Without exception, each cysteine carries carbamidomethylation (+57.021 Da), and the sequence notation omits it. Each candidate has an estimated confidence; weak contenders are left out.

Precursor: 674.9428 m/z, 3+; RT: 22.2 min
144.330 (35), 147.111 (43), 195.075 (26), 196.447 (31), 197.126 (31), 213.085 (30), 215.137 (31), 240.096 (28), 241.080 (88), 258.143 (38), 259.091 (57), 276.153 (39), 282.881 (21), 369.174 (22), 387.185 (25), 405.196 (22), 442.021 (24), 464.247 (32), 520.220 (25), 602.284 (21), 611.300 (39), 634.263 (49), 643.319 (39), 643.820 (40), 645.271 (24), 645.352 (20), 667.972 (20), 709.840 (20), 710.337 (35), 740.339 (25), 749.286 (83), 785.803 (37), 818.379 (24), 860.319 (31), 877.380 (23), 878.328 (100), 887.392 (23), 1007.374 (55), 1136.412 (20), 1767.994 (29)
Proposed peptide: IKEEEEEEEEDNDEEK
Match confidence: 99%
Other candidates: n/a
Error: -0.4 ppm
Bond coverage: 9 of 15
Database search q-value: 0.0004
Precursor neutral mass: 2021.807 Da
Peptide ends: one end was not made by the enzyme
Interpreted peaks:
y1	147.11
y2	276.15
y3	405.20
y4	520.22
y5	634.26
y6	749.29
y7	878.33
y8	1007.37
y9	1136.41
b7	887.39
y2-18	258.14
y3-18	387.19
y7-18	860.32
b5-18	611.30
b6-18	740.34
internal EE-18	241.08
internal EE	259.09

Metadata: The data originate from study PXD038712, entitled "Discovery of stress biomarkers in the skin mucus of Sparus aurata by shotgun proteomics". Taxon: Sparus aurata. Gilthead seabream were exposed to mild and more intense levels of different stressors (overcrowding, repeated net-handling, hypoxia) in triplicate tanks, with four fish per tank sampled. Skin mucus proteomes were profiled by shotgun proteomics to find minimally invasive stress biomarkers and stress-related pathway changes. Sample conditions: material: skin mucus; treatment: repeated net-handling. Protease: trypsin. The mass spectrometer was Q Exactive.